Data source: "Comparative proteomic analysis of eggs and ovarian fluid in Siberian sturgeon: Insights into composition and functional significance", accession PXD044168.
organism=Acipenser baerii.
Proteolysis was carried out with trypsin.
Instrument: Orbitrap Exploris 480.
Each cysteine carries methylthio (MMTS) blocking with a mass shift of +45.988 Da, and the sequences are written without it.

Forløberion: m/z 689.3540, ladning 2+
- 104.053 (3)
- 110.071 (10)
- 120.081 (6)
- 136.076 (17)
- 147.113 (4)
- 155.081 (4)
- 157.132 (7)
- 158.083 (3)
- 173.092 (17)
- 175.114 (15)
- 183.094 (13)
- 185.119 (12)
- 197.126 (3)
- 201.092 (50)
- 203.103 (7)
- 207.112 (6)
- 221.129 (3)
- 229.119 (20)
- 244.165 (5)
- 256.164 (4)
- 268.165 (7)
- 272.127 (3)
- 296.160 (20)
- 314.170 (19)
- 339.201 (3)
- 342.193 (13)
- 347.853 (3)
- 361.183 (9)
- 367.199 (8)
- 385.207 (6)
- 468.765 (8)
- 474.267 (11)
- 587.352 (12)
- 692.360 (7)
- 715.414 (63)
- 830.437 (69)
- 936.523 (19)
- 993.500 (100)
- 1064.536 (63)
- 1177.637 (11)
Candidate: EALAYDGALLGER
Chance of being right: 99%
Alternatives: nothing close
Formula: C60H96N16O21 | Calculated monoisotopic mass: 1376.6936 Da | Matched intensity: 63% | Measured neutral mass: 1376.693 Da
Annotated peaks: 361.183: y3+ | 474.267: y4+ | 587.352: y5+ | 715.414: y7+ | 830.437: y8+ | 993.500: y9+ | 1064.536: y10+ | 314.170: b3+ | 385.207: b4+ | 296.160: b3-H2O+ | 367.199: b4-H2O+ | 173.092: a2+ | 256.164: int. ALA | 136.076: Y immonium